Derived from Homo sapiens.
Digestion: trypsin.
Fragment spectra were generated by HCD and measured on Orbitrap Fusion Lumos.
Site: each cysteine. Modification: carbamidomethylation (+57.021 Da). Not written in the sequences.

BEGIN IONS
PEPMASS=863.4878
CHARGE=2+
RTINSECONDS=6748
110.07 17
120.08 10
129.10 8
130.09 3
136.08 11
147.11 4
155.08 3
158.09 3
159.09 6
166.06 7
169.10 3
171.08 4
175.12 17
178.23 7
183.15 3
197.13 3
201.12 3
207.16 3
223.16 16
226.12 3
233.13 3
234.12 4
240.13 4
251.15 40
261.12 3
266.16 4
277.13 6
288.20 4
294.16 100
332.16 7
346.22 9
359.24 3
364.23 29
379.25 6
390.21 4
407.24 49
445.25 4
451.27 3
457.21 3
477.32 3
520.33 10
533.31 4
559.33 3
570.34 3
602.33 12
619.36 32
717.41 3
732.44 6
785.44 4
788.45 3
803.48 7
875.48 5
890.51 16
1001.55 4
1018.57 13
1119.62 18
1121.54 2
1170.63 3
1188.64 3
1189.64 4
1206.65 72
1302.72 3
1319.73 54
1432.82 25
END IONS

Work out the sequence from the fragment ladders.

The precursor's neutral mass is 1724.961 Da, given m/z 863.4878 and charge 2+.

From a start of water plus a proton (19.018), the y ions read from the C-terminal end:
y1 175.12: +156.10 = R
y2 288.20: +113.08 = L/I
y3 359.24: +71.04 = A
y5 619.36: +260.12 = tentatively L/I + M(+15.99), or P + Y, order unknown
y6 732.44: +113.08 = L/I
y7 803.48: +71.04 = A
y8 890.51: +87.03 = S
y9 1018.57: +128.06 = Q
y10 1119.62: +101.05 = T
y11 1206.65: +87.03 = S
y12 1319.73: +113.08 = L/I
y13 1432.82: +113.09 = L/I
Subtracting the last y ion from MH+: 293.15 = tentatively H + R, order unknown

From the N-terminus, the b series, with one proton (1.007) as its origin:
b2 294.16: +293.15 = tentatively H + R, order unknown
b3 407.24: +113.08 = L/I
b4 520.33: +113.09 = L/I

Result: [293.15]LLSTQSAL[260.12]ALR, incomplete where a mass is shown. Each L may be isoleucine.

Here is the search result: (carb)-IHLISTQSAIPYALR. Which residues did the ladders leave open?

Gap 293.15 -> (carb)-IH (293.149)
Gap 260.12 -> PY (260.116)
The whole peptide comes to 1724.957 Da, against 1724.961 measured.

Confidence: 90%
Interpreted peaks: 294.16 b(2), 1206.65 y(11), 1319.73 y(12), 407.24 b(3), 251.15 internal-HL, 619.36 y(5), 364.23 internal-HLI, 1432.82 y(13), 1119.62 y(10), 175.12 y(1), 110.07 imm H, 890.51 y(8), 223.16 internal-HL-28, 1018.57 y(9), 602.33 y(5)-17, 136.08 imm Y, 520.33 b(4), 129.10 a(1), 803.48 y(7), 332.16 internal-PYA, 732.44 y(6), 379.25 a(3), 288.20 y(2), 266.16 a(2), 785.44 y(14)(2+), 1001.55 y(9)-17, 1189.64 y(11)-18 iso1, 445.25 internal-AIPY, 1188.64 y(11)-18, 158.09 y(1)-17, 359.24 y(3), 261.12 internal-PY, 1302.72 y(12)-17, 233.13 internal-PY-28, 201.12 internal-IS, 451.27 internal-HLIS